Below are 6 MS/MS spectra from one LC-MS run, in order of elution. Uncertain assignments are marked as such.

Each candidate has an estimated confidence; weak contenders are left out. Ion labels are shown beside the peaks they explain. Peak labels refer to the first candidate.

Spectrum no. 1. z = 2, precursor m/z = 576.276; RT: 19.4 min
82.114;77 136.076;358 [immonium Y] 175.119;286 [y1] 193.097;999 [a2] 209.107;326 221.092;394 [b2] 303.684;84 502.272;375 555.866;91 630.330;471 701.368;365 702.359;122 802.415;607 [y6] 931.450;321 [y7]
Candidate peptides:
1. YGEGNWRNR 0.60

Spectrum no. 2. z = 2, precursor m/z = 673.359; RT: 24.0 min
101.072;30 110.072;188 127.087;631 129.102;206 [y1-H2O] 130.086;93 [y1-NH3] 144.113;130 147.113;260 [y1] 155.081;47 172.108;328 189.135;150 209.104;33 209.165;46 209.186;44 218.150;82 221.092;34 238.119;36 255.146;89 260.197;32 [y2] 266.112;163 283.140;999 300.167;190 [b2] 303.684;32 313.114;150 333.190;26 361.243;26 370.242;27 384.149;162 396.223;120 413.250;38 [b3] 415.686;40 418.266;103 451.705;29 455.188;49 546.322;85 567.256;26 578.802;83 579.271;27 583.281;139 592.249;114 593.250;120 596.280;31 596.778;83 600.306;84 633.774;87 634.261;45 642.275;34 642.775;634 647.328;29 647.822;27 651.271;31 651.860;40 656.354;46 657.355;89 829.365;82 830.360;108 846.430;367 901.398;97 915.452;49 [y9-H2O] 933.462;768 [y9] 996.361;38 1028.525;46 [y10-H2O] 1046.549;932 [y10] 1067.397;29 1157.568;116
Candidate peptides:
1. LWLDAADGFPLK 0.35

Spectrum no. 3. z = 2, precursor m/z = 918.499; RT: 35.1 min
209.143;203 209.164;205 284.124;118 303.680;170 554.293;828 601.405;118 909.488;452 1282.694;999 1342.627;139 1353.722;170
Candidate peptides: unidentified

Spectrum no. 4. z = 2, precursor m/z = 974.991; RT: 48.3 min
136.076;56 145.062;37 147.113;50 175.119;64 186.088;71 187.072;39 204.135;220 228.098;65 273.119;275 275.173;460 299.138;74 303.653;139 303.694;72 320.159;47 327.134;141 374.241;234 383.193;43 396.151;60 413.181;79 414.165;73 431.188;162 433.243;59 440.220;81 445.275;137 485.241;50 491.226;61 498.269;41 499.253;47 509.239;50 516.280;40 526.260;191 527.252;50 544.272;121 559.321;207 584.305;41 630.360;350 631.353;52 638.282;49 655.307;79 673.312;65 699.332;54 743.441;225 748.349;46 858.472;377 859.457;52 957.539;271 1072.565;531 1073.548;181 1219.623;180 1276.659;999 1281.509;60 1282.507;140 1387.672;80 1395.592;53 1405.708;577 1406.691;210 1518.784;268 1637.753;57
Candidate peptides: unassigned

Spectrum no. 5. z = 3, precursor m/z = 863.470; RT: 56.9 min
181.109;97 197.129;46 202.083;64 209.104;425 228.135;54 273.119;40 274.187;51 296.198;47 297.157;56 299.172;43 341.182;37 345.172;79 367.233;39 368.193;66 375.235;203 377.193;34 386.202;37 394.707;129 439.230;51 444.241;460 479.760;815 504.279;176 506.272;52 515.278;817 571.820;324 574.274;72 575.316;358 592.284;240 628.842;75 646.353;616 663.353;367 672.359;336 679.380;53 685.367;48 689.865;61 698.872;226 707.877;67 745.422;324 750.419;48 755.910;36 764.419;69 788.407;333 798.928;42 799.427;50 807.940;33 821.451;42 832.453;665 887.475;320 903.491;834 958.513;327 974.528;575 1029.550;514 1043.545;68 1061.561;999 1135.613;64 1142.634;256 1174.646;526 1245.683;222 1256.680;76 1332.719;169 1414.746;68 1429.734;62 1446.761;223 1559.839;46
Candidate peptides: unknown

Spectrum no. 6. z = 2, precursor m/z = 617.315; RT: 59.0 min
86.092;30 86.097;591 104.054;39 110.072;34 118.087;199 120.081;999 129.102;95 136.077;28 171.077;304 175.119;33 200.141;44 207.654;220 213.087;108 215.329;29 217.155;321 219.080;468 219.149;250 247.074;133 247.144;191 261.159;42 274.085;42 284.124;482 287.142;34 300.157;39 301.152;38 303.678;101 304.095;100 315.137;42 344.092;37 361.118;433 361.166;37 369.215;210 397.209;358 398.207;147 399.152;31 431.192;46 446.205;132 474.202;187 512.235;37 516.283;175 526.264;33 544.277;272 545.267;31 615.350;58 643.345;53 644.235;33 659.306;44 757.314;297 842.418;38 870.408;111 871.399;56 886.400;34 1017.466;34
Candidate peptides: unknown

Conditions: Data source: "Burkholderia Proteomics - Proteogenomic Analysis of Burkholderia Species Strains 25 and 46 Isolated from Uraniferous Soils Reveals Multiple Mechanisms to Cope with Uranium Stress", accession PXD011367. The sample was prepared from Burkholderia sp. H5.7(2011). Proteolysis: trypsin. Instrument | Q Exactive.